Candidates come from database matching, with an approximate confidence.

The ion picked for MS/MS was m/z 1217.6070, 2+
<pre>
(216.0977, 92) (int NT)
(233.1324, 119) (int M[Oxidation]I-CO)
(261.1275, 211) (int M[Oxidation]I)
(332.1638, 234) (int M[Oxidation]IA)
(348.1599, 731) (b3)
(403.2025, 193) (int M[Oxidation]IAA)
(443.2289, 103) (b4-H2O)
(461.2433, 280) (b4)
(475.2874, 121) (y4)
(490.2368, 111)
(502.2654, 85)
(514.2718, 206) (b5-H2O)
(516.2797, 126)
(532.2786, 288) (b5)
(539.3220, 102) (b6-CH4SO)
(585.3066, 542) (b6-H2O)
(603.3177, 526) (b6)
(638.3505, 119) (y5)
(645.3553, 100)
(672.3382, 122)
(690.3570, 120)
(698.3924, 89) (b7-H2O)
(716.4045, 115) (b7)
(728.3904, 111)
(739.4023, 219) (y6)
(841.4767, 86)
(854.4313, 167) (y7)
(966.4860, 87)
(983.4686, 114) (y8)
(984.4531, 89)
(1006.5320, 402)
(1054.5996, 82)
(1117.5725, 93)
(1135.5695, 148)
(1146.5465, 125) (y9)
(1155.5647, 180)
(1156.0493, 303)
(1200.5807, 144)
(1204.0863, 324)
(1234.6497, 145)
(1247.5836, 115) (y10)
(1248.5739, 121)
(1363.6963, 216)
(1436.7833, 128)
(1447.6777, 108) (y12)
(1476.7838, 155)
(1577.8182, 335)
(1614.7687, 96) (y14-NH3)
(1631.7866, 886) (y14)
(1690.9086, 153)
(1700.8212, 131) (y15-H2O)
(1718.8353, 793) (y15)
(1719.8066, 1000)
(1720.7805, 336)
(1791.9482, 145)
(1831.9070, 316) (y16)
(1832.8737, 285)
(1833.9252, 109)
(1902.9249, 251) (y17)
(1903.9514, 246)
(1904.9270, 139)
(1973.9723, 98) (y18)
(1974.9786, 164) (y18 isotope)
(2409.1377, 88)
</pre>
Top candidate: TVM[Oxidation]IAAISPSSLTYEDTYNTLK 99%
PTMs: oxidation on M3 | Error: +0.4 ppm | Bonds covered: 14 of 21 | From protein: Kinesin-like protein KIF18B (KIF18B, Q86Y91) | Position in protein: 322-343 | Taxon: Homo sapiens

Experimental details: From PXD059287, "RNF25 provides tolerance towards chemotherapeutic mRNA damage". The sample originates from Homo sapiens. Sample conditions: strain: HAP1; material: cells; dose: 5 µM; time: 4 hours; extract: diGly (ubiquitin remnant) peptide enrichment. Digestion protease: trypsin. MS/MS on Q Exactive Plus, fragmentation by HCD.